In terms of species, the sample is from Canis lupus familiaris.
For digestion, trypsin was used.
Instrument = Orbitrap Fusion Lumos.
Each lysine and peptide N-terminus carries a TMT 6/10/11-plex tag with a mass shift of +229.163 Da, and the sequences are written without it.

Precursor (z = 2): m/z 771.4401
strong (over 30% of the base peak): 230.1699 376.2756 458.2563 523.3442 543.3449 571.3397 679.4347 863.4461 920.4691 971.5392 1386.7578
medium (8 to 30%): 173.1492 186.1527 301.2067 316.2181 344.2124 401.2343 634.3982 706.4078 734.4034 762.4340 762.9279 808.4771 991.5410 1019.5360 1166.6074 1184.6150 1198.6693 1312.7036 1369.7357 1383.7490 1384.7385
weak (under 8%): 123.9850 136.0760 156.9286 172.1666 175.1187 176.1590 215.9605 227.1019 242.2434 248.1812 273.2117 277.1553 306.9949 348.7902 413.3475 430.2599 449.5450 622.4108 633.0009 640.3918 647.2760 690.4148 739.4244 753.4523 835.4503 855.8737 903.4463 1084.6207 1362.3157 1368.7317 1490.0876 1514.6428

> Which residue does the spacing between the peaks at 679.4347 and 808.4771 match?
The spacing of 129.0424 matches glutamate (E), whose residue mass is 129.0426.

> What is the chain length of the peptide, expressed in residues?
Residue count: 10.

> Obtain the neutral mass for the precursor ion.
1540.866 Da; that is (m/z − 1.00728) times 2.

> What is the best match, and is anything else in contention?
NGGIYEGVFK (confidence 99%)

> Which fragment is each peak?
376.2756 = y1, 523.3442 = y2, 622.4108 = y3, 679.4347 = y4, 808.4771 = y5, 971.5392 = y6, 1084.6207 = y7, 1198.6693 = y9, 344.2124 = b1, 401.2343 = b2, 458.2563 = b3, 571.3397 = b4, 734.4034 = b5, 863.4461 = b6, 920.4691 = b7, 1019.5360 = b8, 1166.6074 = b9, 903.4463 = b7-NH3, 316.2181 = a1, 430.2599 = a3, 543.3449 = a4, 706.4078 = a5, 835.4503 = a6, 991.5410 = a8, 762.4340 = precursor-H2O^2, 762.9279 = precursor-NH3^2, 277.1553 = IY internal, 136.0760 = Imm-Y, 230.1699 = cleaved tag